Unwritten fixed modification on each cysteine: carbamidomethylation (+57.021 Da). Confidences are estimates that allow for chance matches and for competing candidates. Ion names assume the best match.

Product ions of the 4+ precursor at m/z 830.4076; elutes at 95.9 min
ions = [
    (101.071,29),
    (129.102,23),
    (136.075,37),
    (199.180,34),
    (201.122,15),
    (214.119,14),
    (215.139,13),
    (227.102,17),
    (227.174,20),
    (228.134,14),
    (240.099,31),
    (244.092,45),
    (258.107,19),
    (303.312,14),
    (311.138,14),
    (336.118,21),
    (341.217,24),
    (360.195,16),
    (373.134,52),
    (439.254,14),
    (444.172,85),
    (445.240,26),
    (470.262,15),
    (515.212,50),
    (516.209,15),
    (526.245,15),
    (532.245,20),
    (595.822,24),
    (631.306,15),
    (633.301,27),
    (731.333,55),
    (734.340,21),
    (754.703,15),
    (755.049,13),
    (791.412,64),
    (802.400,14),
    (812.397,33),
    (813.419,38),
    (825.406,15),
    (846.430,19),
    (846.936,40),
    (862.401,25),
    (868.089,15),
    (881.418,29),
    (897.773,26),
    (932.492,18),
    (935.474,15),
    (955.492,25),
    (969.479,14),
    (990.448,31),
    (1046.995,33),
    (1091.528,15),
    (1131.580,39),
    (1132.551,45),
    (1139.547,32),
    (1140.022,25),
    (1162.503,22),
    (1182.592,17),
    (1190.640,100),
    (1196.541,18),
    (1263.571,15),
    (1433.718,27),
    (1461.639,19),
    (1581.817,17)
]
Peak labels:
445.240  y4
932.492  y9
1131.580  y22++
754.703  y22+++
897.773  y26+++
935.474  y27+++
258.107  b2
373.134  b3
444.172  b4
515.212  b5
129.102  y1-H2O
214.119  y4-H2O++
1139.547  y11-NH3
240.099  b2-H2O
101.071  immonium Q
Interpretation: [+42.0106]-SQDAAIAEQTPVEHLSAVDSASHSVLSTPSNK
Confidence: highly likely, 90%
Modifications: acetylation on the N-terminus; Molecular formula: C139H224N40O54; Theoretical neutral mass: 3317.6012 Da; Cleavages seen: 8 of 31; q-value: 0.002; Neutral mass: 3317.601 Da

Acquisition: Enzyme used for proteolysis: trypsin. Fragmentation was carried out by HCD.